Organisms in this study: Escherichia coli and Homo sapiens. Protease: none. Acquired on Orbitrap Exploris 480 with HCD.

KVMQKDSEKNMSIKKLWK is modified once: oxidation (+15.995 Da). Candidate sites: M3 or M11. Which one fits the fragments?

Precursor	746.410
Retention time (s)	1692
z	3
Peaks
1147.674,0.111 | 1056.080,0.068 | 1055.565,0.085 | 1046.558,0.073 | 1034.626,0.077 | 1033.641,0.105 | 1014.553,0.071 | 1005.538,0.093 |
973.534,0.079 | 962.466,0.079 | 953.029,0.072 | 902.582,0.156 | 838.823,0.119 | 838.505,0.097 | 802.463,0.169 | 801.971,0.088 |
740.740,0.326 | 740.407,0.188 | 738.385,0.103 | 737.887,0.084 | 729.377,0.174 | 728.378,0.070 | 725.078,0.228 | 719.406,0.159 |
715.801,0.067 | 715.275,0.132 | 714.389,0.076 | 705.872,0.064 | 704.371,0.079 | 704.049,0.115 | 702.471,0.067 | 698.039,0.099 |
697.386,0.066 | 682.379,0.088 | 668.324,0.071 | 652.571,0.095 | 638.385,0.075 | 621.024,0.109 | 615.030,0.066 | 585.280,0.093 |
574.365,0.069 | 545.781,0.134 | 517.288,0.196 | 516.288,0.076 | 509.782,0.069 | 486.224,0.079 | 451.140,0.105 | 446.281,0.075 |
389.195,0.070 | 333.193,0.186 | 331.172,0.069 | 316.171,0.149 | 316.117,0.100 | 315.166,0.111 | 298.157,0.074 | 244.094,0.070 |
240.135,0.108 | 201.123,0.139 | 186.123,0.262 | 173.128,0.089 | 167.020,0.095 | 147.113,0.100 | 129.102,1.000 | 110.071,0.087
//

A fit to b9++ at 545.781, y8+ at 1033.641 and y9+ at 1147.674 is obtained with M3 and not with M11. KVM(+15.99)QKDSEKNMSIKKLWK, modified at M3.

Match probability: 99%
Fragment annotation:
129.102 → y1-H2O+
147.113 → y1+
316.171 → y2-NH3+
333.193 → y2+
446.281 → y3+
545.781 → b9++
574.365 → y4+
638.385 → y10++
668.324 → b11++
702.471 → y5+
725.078 → parent-CH4SO+++
728.378 → b6-H2O+
740.407 → parent-H2O+++
740.740 → parent-NH3+++
902.582 → y7+
953.029 → b16++
962.466 → b8+
973.534 → y16-CH4SO++
1005.538 → y16++
1033.641 → y8+
1046.558 → y17-NH3++
1147.674 → y9+